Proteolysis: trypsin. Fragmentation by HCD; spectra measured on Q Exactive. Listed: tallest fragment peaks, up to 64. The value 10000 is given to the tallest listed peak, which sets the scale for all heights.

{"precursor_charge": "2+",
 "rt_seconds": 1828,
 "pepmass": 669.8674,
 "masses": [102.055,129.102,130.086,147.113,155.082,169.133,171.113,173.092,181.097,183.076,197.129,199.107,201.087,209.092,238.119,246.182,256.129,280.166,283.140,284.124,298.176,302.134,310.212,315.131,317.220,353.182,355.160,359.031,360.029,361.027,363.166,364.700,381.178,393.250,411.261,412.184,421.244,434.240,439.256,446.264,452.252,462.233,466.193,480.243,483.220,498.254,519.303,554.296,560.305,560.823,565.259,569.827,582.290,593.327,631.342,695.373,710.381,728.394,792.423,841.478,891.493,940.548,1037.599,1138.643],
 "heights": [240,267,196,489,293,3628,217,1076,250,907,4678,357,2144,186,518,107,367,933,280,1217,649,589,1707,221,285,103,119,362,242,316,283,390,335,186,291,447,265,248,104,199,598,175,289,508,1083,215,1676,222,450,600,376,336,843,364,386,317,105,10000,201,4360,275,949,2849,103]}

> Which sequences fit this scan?
EATPVLPANEAVK
How sure: 0.99
Next best: nothing close

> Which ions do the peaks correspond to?
y7 at 728.39, int PV at 197.13, y8 at 841.48, int PV-CO at 169.13, y10 at 1037.60, b2 at 201.09, int PVL at 310.21, y10²⁺ at 519.30, b3-H2O at 284.12, int PANEA at 483.22, a2 at 173.09, y9 at 940.55, int TPV-H2O at 280.17, b2-H2O at 183.08, int PANEAV at 582.29, int TPV at 298.18, y11-H2O²⁺ at 560.82, b3 at 302.13, b5-H2O at 480.24, y1 at 147.11, y5 at 560.31, int PANE at 412.18, y7²⁺ at 364.70, y6 at 631.34, b6-H2O at 593.33, int TP at 199.11, y11²⁺ at 569.83, b4-H2O at 381.18, int TPVL at 411.26, y3 at 317.22, int PAN at 283.14, y1-H2O at 129.10, y8²⁺ at 421.24, int TP-H2O at 181.10, a1 at 102.06, int ANE at 315.13, int AV at 171.11, b5 at 498.25, y4 at 446.26, y1-NH3 at 130.09, y2 at 246.18, y7-H2O at 710.38, y11 at 1138.64

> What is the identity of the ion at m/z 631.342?
m/z 631.342 is due to y6, that is, the last 6 residues (ANEAVK), charge 1+.

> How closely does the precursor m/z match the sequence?
Error +0.9 ppm vs. calculated m/z 669.8668.